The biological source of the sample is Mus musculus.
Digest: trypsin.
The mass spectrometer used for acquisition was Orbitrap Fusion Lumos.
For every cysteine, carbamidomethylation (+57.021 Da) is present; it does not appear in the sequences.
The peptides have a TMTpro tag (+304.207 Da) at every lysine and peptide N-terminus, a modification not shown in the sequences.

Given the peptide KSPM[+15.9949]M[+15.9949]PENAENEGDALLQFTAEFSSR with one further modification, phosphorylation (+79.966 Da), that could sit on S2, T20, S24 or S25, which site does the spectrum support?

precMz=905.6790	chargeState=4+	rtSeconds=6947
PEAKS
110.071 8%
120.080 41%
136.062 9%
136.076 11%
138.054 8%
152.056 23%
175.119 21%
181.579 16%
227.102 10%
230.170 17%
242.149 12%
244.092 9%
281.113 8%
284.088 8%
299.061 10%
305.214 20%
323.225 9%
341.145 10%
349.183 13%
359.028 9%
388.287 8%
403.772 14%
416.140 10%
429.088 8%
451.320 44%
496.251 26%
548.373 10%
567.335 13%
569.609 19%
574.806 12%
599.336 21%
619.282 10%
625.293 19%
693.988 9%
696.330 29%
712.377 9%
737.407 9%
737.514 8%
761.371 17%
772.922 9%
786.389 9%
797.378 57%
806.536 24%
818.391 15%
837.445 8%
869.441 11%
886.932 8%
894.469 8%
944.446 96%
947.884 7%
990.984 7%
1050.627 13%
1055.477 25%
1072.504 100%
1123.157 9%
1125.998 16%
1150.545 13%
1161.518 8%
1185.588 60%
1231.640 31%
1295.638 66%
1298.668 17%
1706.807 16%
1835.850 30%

S2 fits y8 at 944.446, y9 at 1072.504 and b5 at 1295.638; the alternative, T20, fails to. Take y8 at 944.446, y9 at 1072.504 and b5 at 1295.638: this evidence fits S2 and not S24. The observation of y8 at 944.446, y9 at 1072.504 and b5 at 1295.638 is consistent with S2 and inconsistent with S25. The site is S2, and the peptide is written KS[+79.9663]PM[+15.9949]M[+15.9949]PENAENEGDALLQFTAEFSSR.

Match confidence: 99%
Annotated peaks:
ion	m/z
imm. F	120.080
y1	175.119
int(PE)	227.102
int(LQ)	242.149
int(EN)	244.092
intact tag	305.214
int(PEN)	341.145
y3	349.183
b2-H3PO4++	403.772
int(NEGD)	416.140
y4	496.251
b4++	574.806
b5-H3PO4++	599.336
y5	625.293
y6	696.330
b7-H3PO4++	712.377
b1	737.514
b7++	761.371
y7	797.378
b2-H3PO4	806.536
b8++	818.391
b10-H3PO4++	869.441
y8	944.446
b12-H3PO4++	990.984
b4-H3PO4	1050.627
y9-NH3	1055.477
y9	1072.504
b14++	1125.998
b15++	1161.518
y10	1185.588
b5-CH4SO	1231.640
b5	1295.638
y11	1298.668
b9	1706.807
b10	1835.850